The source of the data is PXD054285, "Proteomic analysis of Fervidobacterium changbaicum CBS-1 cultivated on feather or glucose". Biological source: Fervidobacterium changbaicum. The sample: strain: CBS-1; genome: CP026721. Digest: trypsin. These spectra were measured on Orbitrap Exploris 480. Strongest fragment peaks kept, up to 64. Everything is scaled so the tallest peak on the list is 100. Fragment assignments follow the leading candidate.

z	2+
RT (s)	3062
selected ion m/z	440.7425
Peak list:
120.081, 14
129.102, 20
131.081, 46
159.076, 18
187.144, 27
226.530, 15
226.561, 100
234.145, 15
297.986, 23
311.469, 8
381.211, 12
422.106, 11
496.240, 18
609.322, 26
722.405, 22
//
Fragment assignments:
131.081 a2
609.322 y5
722.405 y6
129.102 y1-H2O
159.076 b2
496.240 y4
234.145 y2
120.081 F immonium
381.211 y3
Suggested sequence: SAIIDFSK 99%
Modifications: none
Chemical formula: C40H65N9O13
Calculated mass: 879.4702 Da
Precursor error: +0.3 ppm
Species: Fervidobacterium changbaicum
Observed mass: 879.470 Da